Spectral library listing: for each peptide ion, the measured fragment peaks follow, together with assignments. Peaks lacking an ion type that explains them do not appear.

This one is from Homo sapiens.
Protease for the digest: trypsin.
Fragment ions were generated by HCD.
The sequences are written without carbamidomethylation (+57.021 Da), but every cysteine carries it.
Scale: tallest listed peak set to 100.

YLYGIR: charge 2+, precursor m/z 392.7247
136.077[100] (imm Y)
143.119[1] (internal-GI-CO)
158.094[3] (y1-NH3)
171.114[1] (internal-GI)
175.120[12] (y1)
221.093[1] (internal-YG)
249.161[46] (a2)
271.179[4] (y2-NH3)
277.157[5] (b2)
288.204[1] (y2)
328.200[5] (y3-NH3)
334.178[1] (internal-LYG)
345.227[17] (y3)
491.264[9] (y4-NH3)
508.291[98] (y4)
621.376[25] (y5)
Est. probability: 99%

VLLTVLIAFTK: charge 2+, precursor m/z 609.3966
120.081[13] (imm F)
129.103[11] (y1-H2O)
147.114[9] (y1)
173.129[8] (internal-TV-CO)
185.165[100] (a2)
187.145[7] (internal-LT-CO)
197.129[6] (internal-LT-H2O)
199.181[18] (internal-LL-CO)
201.124[12] (internal-TV)
213.160[87] (b2)
215.141[9] (internal-LT)
227.177[10] (internal-LL)
248.162[7] (y2)
296.198[11] (internal-LTV-H2O)
314.210[15] (internal-LTV)
395.229[17] (y3)
409.287[13] (b4-H2O)
427.291[22] (b4)
466.267[29] (y4)
494.322[8] (y9-H2O^2)
579.349[24] (y5)
692.437[35] (y6)
791.505[33] (y7)
892.553[63] (y8)
987.636[7] (y9-H2O)
1005.636[63] (y9)
Est. probability: 99%

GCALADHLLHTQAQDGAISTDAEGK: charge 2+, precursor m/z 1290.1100
204.134[31] (y2)
289.096[23] (b3)
333.175[22] (y3)
404.213[66] (y4)
519.241[33] (y5)
620.286[38] (y6)
707.319[100] (y7)
725.300[41] (b7)
810.395[28] (a8)
820.403[34] (y8)
838.383[54] (b8)
880.410[50] (b17^2)
936.951[23] (b18^2)
948.461[83] (y10)
951.470[69] (b9)
996.489[47] (y19^2)
1088.521[49] (b10)
1188.549[22] (b23^2)
1189.573[22] (b11)
1262.582[28] (y13)
1281.100[58] (parent-H2O^2)
1317.639[25] (b12)
1491.682[21] (y15)
1628.751[33] (y16)
1631.753[55] (b15)
1741.834[20] (y17)
1872.892[21] (b18)
Est. probability: 99%